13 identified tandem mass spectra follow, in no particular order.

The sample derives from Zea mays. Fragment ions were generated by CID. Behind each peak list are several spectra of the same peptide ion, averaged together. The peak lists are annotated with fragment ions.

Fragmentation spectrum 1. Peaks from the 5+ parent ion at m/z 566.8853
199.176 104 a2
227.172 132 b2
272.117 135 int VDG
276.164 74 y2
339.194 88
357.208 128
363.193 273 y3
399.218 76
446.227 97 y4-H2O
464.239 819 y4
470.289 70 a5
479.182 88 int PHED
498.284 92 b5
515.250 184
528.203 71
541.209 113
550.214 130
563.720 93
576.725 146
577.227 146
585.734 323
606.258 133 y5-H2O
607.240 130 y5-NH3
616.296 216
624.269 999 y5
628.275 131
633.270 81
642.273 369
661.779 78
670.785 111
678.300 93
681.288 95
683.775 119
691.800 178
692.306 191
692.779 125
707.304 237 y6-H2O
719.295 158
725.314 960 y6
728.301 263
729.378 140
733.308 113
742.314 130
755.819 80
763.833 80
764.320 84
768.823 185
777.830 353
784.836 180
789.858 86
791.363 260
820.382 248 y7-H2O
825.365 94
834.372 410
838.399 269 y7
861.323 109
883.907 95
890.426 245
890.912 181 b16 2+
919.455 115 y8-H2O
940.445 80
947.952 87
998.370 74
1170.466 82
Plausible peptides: {"LLVDGIPHEDHMNHTALVLTC[Carbamidomethyl]TSTR": "fairly high"}
PTMs: carbamidomethylation on C21
Chemical formula: C120H196N36O39S2
Order taken from the database: V3-G5, I6-A16, L17-V18, T24-R25

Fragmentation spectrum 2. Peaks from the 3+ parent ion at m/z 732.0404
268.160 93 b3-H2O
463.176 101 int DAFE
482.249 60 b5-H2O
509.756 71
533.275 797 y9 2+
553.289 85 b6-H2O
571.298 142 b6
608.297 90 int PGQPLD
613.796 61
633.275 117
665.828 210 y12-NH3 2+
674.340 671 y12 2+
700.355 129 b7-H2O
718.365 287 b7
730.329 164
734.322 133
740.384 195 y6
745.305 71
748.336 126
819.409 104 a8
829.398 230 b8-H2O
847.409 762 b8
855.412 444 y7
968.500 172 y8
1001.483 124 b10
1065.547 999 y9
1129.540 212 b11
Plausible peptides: {"LTAVDAFEPGQPLDFADLFK": "fairly high"}
PTMs: none
Chemical formula: C103H152N22O31
Order taken from the database: L1-A6, P9-G10, F15-K20

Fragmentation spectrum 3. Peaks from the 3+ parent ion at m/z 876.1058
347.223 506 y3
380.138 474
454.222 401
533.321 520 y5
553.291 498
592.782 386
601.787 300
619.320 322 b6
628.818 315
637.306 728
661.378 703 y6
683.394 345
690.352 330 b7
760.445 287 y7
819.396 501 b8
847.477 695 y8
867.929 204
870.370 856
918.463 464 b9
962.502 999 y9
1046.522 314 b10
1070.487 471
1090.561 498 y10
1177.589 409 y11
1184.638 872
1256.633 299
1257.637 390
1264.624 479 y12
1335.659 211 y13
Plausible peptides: {"LLMGGFAEVQSSAASSQDSVQSVTVK": "high"}
PTMs: none
Chemical formula: C111H184N30O41S
Order taken from the database: L1-F6, S11-A13, S22-V23, T24-K26

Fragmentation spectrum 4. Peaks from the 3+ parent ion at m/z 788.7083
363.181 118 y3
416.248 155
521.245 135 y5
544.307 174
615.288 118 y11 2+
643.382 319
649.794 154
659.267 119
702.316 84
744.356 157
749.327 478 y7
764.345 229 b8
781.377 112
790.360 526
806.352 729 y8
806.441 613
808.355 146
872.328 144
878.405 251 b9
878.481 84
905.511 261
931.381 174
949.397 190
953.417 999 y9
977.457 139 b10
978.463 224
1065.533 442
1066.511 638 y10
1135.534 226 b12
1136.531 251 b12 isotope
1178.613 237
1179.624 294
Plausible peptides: {"LTGSSGFNNVTGYIFGNNASSEK": "fairly high"}
PTMs: none
Chemical formula: C102H154N28O37
Order taken from the database: L1-N8, T11-G12, A19-S20, S21-K23

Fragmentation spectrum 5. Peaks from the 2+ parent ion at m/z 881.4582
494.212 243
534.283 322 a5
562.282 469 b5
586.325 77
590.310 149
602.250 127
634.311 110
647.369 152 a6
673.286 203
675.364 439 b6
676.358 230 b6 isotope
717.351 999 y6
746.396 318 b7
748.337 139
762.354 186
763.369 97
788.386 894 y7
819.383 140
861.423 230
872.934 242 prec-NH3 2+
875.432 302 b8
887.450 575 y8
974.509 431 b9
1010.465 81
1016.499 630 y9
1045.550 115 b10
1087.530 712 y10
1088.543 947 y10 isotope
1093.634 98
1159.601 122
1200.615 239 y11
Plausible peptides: {"LIDGYLAEVAPDMNLK": "fairly high"}
PTMs: none
Chemical formula: C79H128N18O25S
Order taken from the database: L1-Y5, P11-K16

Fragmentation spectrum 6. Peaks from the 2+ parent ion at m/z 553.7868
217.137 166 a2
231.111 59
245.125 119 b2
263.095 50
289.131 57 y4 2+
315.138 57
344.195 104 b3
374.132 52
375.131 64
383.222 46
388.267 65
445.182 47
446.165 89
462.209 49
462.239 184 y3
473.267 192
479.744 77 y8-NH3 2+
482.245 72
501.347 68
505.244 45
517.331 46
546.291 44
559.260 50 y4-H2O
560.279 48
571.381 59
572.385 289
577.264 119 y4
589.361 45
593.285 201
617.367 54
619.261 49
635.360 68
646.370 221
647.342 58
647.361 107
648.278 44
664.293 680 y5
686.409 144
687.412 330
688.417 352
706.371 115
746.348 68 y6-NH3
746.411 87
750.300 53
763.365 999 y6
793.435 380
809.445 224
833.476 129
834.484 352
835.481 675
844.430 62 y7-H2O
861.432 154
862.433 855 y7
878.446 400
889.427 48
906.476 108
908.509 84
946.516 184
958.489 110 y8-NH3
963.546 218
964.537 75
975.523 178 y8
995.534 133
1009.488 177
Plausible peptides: {"MLVVSDWTR": "high"}
PTMs: none
Chemical formula: C49H79N13O14S
Order taken from the database: W7-R9

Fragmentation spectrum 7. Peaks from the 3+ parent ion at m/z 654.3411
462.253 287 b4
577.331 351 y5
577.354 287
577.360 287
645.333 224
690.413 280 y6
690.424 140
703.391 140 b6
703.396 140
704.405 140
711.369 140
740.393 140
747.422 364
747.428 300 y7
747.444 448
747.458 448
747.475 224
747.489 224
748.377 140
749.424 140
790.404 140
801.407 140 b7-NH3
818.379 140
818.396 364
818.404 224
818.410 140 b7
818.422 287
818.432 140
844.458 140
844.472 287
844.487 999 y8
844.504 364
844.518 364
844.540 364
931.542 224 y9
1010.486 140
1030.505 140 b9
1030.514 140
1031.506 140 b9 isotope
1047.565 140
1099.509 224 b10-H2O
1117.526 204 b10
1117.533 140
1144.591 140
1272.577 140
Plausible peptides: {"NHPLLQDPDSPGLTSLTR": "fairly high"}
PTMs: none
Chemical formula: C84H137N25O29
Order taken from the database: N1-L4, L5-Q6, P8-D9, T14-R18

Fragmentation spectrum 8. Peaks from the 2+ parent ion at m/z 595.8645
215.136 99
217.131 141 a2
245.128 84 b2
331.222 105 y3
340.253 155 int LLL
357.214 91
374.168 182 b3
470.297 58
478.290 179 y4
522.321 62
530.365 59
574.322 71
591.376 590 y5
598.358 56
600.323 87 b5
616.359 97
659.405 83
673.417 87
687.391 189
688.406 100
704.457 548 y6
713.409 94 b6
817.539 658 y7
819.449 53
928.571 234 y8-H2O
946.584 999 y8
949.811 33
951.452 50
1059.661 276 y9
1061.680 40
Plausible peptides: {"MLELLLFALK": "high"}
PTMs: none
Chemical formula: C58H99N11O13S
Order taken from the database: A8-K10

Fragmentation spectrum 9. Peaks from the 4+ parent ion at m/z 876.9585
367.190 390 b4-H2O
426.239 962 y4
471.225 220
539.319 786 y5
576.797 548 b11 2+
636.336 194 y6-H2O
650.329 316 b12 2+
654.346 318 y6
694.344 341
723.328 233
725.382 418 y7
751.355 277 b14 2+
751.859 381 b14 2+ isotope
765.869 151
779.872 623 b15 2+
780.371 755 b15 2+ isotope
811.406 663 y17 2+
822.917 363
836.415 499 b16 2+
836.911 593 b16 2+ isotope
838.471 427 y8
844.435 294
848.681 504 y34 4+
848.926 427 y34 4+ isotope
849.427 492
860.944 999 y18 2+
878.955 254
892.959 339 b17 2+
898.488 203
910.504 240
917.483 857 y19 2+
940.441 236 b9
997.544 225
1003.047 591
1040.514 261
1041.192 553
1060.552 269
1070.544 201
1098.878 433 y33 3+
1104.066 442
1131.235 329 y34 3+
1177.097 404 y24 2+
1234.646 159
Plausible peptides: {"LPSSPFSSHVLFSDGILVSSSGAHVSALADLPPGR": "fairly high"}
PTMs: none
Chemical formula: C157H246N42O49
Order taken from the database: S3-H9, V10-L11, S13-D14, S19-A27, P32-R35

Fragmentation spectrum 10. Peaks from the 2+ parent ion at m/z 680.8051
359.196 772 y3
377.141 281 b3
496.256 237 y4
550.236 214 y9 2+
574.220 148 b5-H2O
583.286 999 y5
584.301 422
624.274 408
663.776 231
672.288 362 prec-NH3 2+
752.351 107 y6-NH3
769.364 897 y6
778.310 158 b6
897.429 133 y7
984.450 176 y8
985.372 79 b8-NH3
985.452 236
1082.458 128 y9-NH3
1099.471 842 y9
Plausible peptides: {"NFDSQWSHSPR": "high"}
PTMs: none
Chemical formula: C59H81N19O19
Order taken from the database: N1-F2, S9-R11

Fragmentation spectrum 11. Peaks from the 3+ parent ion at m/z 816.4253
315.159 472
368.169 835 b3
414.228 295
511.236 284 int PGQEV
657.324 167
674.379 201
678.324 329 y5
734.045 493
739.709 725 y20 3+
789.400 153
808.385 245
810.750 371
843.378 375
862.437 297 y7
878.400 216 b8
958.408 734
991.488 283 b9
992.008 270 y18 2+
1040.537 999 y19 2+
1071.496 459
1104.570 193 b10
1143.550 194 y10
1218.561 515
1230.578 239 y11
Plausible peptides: {"MVHPGQEVIIISGSHALHQHEK": "fairly high"}
PTMs: none
Chemical formula: C107H171N33O31S
Order taken from the database: M1-V2, G5-V8, G13-H15, A16-L17, H18-K22

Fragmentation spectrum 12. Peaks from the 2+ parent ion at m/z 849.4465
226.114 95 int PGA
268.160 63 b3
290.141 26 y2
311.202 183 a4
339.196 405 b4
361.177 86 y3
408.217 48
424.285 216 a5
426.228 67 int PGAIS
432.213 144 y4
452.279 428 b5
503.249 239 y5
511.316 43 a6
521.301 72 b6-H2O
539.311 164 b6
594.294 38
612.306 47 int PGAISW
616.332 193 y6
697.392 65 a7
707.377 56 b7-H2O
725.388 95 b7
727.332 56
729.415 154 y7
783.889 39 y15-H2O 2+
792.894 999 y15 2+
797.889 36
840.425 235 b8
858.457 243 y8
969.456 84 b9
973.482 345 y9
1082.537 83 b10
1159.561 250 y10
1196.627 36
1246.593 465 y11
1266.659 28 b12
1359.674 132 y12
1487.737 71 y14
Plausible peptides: {"LPGAISWDELLAAADR": "high"}
PTMs: none
Chemical formula: C76H120N20O24
Order taken from the database: D15-R16

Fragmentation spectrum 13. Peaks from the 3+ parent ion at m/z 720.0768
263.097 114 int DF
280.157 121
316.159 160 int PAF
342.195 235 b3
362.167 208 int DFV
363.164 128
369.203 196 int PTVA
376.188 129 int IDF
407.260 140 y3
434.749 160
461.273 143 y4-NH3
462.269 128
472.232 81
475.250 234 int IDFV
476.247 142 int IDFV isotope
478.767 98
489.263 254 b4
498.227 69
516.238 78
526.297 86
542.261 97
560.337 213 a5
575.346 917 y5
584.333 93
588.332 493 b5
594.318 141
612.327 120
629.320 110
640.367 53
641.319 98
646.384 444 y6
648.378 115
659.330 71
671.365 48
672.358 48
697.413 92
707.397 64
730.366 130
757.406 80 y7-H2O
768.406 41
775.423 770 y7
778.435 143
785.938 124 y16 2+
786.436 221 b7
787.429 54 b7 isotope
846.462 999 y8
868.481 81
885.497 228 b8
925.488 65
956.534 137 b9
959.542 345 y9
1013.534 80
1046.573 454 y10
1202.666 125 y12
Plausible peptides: {"LIDFVPTVAGVSLAEAPAFLK": "high"}
PTMs: none
Chemical formula: C103H164N22O28
Order taken from the database: L1-D3, P6-T7, G10-V11, P17-A18, F19-K21